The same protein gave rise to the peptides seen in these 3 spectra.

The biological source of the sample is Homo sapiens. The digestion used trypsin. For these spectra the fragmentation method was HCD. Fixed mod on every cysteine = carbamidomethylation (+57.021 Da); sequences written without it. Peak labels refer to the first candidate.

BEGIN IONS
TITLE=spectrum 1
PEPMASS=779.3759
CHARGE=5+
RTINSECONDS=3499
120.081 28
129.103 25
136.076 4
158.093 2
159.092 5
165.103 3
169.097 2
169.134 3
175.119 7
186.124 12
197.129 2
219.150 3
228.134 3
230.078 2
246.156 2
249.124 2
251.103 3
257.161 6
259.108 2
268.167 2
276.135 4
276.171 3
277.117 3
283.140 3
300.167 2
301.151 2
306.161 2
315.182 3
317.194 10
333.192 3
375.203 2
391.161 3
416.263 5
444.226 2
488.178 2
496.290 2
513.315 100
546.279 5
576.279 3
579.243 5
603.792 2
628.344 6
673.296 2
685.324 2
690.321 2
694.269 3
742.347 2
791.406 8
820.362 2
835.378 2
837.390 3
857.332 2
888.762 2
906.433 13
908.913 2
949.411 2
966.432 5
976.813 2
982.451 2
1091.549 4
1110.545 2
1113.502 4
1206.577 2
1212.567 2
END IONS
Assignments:
175.119,y1
246.156,y2
317.194,y3
416.263,y4
513.315,y5
257.161,y5 2+
628.344,y6
791.406,y7
906.433,y8
1091.549,y10
546.279,y10 2+
1206.577,y11
603.792,y11 2+
685.324,y12 2+
742.347,y13 2+
835.378,y15 2+
908.913,y16 2+
982.451,y17 2+
1110.545,y19 2+
186.124,b2
333.192,b3
576.279,b5
690.321,b6
837.390,b7
966.432,b8
1113.502,b9
1212.567,b10
158.093,y1-NH3
300.167,y3-NH3
496.290,y5-NH3
306.161,y6-NH3 2+
169.097,b2-NH3
315.182,b3-H2O
444.226,b4-NH3
673.296,b6-NH3
820.362,b7-NH3
949.411,b8-NH3
169.134,int PV-CO
197.129,int PV
228.134,int VQ
230.078,int DN
249.124,int FE-CO
259.108,int FE-H2O
268.167,int PVA
276.135,int FQ
276.171,int KF
277.117,int FE
301.151,int DGK
375.203,int FVQ
391.161,int FQD
120.081,imm F
136.076,imm Y
159.092,imm W
Best match: GKFQDNFEFVQWFKKFFDANYDGKDYDPVAAR - secure

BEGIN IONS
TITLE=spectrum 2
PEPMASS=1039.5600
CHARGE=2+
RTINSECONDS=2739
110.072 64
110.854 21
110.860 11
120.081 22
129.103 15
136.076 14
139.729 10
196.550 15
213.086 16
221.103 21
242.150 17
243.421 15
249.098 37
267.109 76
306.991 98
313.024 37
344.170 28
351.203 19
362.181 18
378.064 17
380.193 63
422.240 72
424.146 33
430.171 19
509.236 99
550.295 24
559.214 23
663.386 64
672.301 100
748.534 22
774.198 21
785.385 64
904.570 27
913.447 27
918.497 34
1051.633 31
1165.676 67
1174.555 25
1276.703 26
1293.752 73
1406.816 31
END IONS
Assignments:
351.203,y3
422.240,y4
550.295,y5
663.386,y6
904.570,y8
1051.633,y9
1165.676,y10
1406.816,y12
918.497,y15 2+
380.193,b3
509.236,b4
672.301,b5
785.385,b6
913.447,b7
1174.555,b9
129.103,y1-H2O
1276.703,y11-NH3
362.181,b3-H2O
242.150,int IQ
249.098,int EH-H2O
267.109,int EH
430.171,int HEY
559.214,int EHEY
110.072,imm H
120.081,imm F
136.076,imm Y
Best match: LEHEYIQNFKILQAGFK - secure

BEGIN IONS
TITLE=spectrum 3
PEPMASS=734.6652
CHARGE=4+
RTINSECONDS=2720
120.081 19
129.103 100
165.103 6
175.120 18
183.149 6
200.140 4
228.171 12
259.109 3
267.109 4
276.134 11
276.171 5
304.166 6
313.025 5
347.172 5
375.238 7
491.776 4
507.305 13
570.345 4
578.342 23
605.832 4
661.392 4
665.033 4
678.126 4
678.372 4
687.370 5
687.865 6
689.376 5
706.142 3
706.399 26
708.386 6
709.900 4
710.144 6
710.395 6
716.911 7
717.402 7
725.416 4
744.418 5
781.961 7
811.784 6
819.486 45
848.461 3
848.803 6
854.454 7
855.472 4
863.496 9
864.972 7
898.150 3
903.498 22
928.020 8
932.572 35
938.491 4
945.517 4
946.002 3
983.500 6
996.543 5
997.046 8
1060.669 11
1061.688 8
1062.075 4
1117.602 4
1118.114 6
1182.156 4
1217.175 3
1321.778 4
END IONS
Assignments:
175.120,y1
507.305,y4
578.342,y5
706.399,y6
819.486,y7
932.572,y8
1060.669,y9
1321.778,y11
661.392,y11 2+
725.416,y12 2+
781.961,y13 2+
863.496,y14 2+
928.020,y15 2+
996.543,y16 2+
1117.602,y18 2+
1217.175,y20 2+
811.784,y20 3+
903.498,y22 3+
709.900,y23 4+
228.171,b2
375.238,b3
605.832,b10 2+
687.370,b11 2+
864.972,b14 2+
938.491,b15 2+
689.376,y6-NH3
716.911,y12-NH3 2+
678.372,b11-H2O 2+
200.140,int AK
267.109,int EH
276.134,int FQ
276.171,int KF
347.172,int FQA
120.081,imm F
687.865,b11 2+ isotope
710.144,y23 4+ isotope
710.395,y23 4+ 2nd isotope
997.046,y16 2+ isotope
1118.114,y18 2+ isotope
Best match: VKFQAKLEHEYIQNFKILQAGFKR - secure

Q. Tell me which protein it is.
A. Microtubule-associated protein RP/EB family member 1 (MAPRE1, Q15691).

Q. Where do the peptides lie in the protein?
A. VKFQAKLEHEYIQNFKILQAGFKR (61-84), LEHEYIQNFKILQAGFK (67-83), GKFQDNFEFVQWFKKFFDANYDGKDYDPVAAR (99-130).

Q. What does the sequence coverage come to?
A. 56/268 residues (21%).